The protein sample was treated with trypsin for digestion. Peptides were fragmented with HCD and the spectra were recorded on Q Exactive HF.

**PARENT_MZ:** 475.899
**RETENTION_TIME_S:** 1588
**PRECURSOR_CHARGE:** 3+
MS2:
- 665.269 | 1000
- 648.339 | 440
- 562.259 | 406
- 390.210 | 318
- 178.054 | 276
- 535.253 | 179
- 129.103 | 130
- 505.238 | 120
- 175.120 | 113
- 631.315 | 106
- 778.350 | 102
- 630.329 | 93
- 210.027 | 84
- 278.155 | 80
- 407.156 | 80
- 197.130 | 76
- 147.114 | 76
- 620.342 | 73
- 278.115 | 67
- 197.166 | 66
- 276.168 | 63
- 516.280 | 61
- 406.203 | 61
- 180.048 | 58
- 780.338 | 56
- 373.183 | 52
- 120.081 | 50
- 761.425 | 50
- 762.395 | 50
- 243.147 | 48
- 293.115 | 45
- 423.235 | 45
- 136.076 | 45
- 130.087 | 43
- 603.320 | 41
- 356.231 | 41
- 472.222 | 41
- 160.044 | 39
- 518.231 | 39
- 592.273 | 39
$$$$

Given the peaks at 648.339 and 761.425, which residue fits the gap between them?
Spacing 113.086 -> leucine or isoleucine (L/I), residue mass 113.084.

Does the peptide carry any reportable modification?
No, there is none to report.

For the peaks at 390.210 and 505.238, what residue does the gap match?
The two peaks differ by 115.028; this matches aspartate (D), residue mass 115.027.

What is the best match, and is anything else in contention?
KNYELLCGDNTR
Estimated probability: 0.99
Alternative assignments: none in contention

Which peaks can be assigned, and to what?
175.120  y1
276.168  y2
390.210  y3
505.238  y4
562.259  y5
665.269  y6
778.350  y7
592.273  y10^2+
243.147  b2
406.203  b3
535.253  b4
648.339  b5
761.425  b6
373.183  y3-17
518.231  b4-17
630.329  b5-18
631.315  b5-17
620.342  a5
278.115  int(NY)
293.115  int(YE)
407.156  int(NYE)
136.076  imm. Y